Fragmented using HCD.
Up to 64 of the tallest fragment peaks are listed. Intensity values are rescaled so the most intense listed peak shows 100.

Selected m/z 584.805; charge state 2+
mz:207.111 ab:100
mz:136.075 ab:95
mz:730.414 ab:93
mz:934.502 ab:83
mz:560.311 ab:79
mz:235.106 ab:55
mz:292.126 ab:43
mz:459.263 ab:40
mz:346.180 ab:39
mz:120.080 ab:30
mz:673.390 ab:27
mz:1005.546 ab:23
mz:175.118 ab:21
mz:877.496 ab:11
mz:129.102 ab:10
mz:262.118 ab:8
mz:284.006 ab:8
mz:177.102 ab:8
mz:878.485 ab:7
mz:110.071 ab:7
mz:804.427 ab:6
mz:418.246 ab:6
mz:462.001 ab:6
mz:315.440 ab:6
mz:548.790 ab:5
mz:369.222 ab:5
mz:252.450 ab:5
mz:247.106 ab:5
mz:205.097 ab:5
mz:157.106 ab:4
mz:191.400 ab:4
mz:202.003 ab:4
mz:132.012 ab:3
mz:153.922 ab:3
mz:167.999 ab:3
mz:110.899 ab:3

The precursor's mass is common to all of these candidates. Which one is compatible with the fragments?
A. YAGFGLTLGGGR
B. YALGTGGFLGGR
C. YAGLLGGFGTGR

A.

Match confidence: 0.99
Assigned peaks:
- 120.080: imm F
- 136.075: imm Y
- 157.106: y1-H2O
- 175.118: y1
- 177.102: internal GF-CO
- 205.097: internal GF
- 207.111: a2
- 235.106: b2
- 262.118: internal GFG
- 292.126: b3
- 346.180: y4
- 459.263: y5
- 560.311: y6
- 673.390: y7
- 730.414: y8
- 934.502: y10
- 1005.546: y11